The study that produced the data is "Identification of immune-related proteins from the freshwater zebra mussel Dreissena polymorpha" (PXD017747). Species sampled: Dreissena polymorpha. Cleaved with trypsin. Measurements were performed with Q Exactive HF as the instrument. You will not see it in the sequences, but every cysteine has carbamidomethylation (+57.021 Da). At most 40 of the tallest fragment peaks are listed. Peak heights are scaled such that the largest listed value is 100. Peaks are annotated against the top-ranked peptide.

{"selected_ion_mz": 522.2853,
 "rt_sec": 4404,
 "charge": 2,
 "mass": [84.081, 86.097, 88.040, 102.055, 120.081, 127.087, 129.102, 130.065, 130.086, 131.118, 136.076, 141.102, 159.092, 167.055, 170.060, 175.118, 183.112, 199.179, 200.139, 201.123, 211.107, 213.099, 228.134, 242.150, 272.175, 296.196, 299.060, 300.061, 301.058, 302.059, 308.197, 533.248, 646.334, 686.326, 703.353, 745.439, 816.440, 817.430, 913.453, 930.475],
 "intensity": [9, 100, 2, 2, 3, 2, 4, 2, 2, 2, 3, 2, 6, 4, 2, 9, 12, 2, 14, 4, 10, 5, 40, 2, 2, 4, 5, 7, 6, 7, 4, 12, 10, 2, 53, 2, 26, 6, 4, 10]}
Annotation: 175.118 y1, 533.248 y5, 646.334 y6, 703.353 y7, 816.440 y8, 930.475 y9, 228.134 b2, 686.326 y7-NH3, 913.453 y9-NH3, 211.107 b2-NH3, 200.139 a2, 86.097 imm L/I, 120.081 imm F
Best hit: INIGIN(-nh3)GFGR - moderate